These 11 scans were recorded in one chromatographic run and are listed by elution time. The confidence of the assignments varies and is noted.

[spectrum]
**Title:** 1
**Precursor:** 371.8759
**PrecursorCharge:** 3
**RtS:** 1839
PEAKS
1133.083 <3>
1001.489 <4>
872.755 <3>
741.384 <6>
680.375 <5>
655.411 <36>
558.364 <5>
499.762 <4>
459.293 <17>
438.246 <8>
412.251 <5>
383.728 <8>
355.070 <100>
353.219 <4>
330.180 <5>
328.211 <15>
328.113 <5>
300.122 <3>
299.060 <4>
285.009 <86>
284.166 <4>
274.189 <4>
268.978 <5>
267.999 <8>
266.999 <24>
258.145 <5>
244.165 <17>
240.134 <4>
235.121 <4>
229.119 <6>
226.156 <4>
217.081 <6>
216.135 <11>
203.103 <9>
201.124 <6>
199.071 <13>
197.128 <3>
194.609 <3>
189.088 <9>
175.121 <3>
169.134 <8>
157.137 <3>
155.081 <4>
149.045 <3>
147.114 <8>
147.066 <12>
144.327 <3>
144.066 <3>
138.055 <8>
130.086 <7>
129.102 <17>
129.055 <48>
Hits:
- IDTEPVSKPK, confident
Bond coverage: 6 of 9
Interpreted peaks:
  129.10 y1-H2O
  130.09 y1-NH3
  147.11 y1
  201.12 a2
  226.16 y2-H2O
  229.12 b2
  244.17 y2
  328.21 y6++
  383.73 y7-H2O++
  459.29 y4
  558.36 y5
  655.41 y6

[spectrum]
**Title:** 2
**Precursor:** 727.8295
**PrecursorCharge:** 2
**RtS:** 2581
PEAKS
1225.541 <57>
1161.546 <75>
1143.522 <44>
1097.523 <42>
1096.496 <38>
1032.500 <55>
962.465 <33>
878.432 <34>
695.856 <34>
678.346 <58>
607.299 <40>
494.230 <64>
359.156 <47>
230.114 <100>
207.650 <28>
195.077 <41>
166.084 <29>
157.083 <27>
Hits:
- TQEAM[Oxidation]EAALAM[Oxidation]EK, fairly confident
Bond coverage: 5 of 12
Interpreted peaks:
  230.11 b2
  359.16 b3
  494.23 y4
  678.35 y6
  878.43 y8
  1032.50 y10-CH4SO
  1096.50 y10
  1161.55 y11-CH4SO
  1225.54 y11

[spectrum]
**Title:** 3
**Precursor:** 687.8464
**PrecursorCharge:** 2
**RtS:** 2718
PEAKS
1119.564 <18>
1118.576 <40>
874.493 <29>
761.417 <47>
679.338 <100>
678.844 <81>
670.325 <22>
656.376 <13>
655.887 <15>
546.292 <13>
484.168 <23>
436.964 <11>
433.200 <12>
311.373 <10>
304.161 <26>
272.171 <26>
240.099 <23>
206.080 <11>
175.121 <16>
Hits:
- QQEDISKLEER, confident
Bond coverage: 7 of 10
Interpreted peaks:
  175.12 y1
  240.10 b2-NH3
  304.16 y2
  433.20 y3
  484.17 b4-NH3
  546.29 y4
  656.38 y5-H2O
  678.84 precursor-H2O++
  679.34 precursor-NH3++
  761.42 y6
  874.49 y7
  1118.58 y9

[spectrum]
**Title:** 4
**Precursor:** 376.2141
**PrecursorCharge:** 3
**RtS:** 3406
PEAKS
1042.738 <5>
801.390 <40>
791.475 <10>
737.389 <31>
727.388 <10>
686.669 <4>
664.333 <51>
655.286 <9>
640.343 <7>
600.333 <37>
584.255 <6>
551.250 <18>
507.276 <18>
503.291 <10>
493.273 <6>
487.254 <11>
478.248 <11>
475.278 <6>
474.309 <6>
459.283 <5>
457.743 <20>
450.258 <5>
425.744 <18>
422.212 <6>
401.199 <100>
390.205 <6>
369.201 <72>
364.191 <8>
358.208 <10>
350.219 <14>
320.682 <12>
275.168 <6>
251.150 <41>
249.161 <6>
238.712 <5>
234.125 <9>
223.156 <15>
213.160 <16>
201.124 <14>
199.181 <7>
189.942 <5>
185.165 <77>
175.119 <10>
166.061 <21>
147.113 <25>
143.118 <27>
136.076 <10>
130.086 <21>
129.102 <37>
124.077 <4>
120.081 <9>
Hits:
- IVIHLEM[Oxidation]GAK, confident
Bond coverage: 8 of 9
Interpreted peaks:
  129.10 y1-H2O
  130.09 y1-NH3
  147.11 y1
  185.17 a2
  201.12 y2-NH3
  213.16 b2
  223.16 IH-CO internal
  251.15 IH internal
  275.17 y3
  350.22 VIH internal
  358.21 y4-CH4SO
  369.20 y7-CH4SO++
  401.20 y7++
  422.21 y4
  425.74 y8-CH4SO++
  457.74 y8++
  475.28 y9-CH4SO++
  487.25 y5-CH4SO
  507.28 y9++
  551.25 y5
  600.33 y6-CH4SO
  664.33 y6
  737.39 y7-CH4SO
  801.39 y7

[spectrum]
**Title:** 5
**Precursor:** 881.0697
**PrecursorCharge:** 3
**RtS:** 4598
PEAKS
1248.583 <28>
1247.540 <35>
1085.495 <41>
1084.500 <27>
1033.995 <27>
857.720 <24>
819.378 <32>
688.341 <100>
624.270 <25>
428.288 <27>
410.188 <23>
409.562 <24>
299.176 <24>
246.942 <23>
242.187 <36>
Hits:
- LSVQTHSTDDYINANYMPGYHSK, tentative
Interpreted peaks:
  410.19 y7++
  624.27 b11++
  688.34 y6
  819.38 y7
  1084.50 b10
  1247.54 b11

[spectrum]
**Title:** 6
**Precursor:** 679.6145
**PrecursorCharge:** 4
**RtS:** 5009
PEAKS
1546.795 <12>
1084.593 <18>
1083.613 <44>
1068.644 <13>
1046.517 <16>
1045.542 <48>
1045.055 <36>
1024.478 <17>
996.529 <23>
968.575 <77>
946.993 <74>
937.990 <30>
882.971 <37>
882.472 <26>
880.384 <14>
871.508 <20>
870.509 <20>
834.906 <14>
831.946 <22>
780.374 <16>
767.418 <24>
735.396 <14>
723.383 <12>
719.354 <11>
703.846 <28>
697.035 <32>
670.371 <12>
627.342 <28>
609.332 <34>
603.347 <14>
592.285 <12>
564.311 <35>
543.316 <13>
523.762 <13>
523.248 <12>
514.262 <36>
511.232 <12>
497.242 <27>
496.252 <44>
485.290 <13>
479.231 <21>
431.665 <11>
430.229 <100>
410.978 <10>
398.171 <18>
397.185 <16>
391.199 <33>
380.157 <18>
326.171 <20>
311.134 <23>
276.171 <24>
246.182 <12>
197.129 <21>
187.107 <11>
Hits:
- QAGASVLPVETEAQEHVVAQKLPGEK, confident
Bond coverage: 13 of 25
Interpreted peaks:
  187.11 SV internal
  197.13 PV internal
  311.13 b4-NH3
  326.17 PVE internal
  397.19 b5-H2O
  398.17 b5-NH3
  430.23 y4
  485.29 y9++
  496.25 b6-H2O
  497.24 b6-NH3
  514.26 b6
  543.32 y5
  603.35 y11++
  609.33 b7-H2O
  627.34 b7
  697.04 y19+++
  723.38 y13-NH3++
  767.42 y14++
  831.95 y15++
  870.51 y8
  871.51 y8 M+1
  882.47 y16++
  882.97 y16++ M+1
  937.99 y17-H2O++
  946.99 y17++
  996.53 y18++
  1045.06 y19++
  1068.64 y10

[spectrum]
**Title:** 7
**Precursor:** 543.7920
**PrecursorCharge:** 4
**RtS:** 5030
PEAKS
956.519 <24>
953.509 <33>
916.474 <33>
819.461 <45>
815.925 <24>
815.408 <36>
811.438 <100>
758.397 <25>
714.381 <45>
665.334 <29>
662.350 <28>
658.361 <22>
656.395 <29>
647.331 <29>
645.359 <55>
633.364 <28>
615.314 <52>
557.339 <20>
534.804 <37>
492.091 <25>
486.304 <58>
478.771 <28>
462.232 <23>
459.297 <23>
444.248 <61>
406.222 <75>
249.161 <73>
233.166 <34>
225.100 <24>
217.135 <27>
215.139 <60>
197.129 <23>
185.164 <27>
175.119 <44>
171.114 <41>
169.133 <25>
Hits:
- AVPFKDIDSDKHSVFPTLR, fairly confident
Bond coverage: 8 of 18
Interpreted peaks:
  171.11 b2
  175.12 y1
  478.77 y8++
  486.30 y4
  633.36 y5
  658.36 b6
  815.41 y14++
  819.46 y7
  956.52 y8

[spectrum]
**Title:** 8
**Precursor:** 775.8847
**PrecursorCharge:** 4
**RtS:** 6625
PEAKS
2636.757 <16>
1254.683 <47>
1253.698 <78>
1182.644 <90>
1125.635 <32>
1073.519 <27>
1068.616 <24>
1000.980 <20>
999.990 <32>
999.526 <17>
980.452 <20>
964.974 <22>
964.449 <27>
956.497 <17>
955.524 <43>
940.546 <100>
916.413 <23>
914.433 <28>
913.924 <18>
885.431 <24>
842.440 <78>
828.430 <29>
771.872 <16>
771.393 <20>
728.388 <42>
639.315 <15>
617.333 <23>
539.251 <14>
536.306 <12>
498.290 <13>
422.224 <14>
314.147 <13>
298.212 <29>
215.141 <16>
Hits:
- VREITENLM[Oxidation]ATGDLDQDGKISFDEFIK, fairly confident
Bond coverage: 8 of 26
Interpreted peaks:
  536.31 y4
  728.39 b6
  771.39 y13++
  771.87 b14-NH3++
  842.44 b7
  885.43 y7
  955.52 b8
  964.45 y17++
  999.99 y18++
  1073.52 y19++
Probably mixed in: ALIAGGGAPEIELALR (2+, m/z 775.95): b3 298.21, y8 940.55, y11 1125.64, y12 1182.64

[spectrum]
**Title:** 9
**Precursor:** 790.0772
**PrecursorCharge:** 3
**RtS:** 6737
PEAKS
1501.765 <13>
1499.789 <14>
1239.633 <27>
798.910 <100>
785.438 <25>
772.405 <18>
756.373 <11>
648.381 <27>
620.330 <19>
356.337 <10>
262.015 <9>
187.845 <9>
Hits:
- KSVFFYPPYPDEIHGVFAVR, fairly confident
Bond coverage: 5 of 19
Interpreted peaks:
  620.33 y11++
  648.38 y6
  772.41 b6
  785.44 y7
  798.91 y14++
  1239.63 y11
  1499.79 y13

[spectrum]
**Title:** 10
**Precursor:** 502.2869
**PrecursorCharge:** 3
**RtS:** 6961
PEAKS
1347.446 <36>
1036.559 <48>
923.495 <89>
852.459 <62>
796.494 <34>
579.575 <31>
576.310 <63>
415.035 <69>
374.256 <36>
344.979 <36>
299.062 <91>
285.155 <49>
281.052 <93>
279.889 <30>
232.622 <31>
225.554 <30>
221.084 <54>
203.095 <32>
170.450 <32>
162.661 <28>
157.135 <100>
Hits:
- ALGNILAYLSDAKR, fairly confident
Bond coverage: 4 of 13
Interpreted peaks:
  157.14 a2
  285.16 LGN internal
  374.26 y3
  576.31 y5
  852.46 y7
  923.50 y8

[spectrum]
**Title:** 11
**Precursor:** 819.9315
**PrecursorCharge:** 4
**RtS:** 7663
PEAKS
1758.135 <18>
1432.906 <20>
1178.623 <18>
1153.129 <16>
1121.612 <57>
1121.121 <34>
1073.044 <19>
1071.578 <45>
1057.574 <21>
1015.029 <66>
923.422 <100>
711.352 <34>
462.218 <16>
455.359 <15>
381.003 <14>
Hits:
- DGFLFRYILDYLRDLQLVLPDYFPER, tentative
Interpreted peaks:
  462.22 y7++
  711.35 y5
  923.42 y7
  1015.03 b16++
  1071.58 b17++
  1121.12 b18++

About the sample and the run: This one is from Mus musculus. Proteolysis was carried out with trypsin. Which instrument and fragmentation? Orbitrap Exploris 480 and HCD.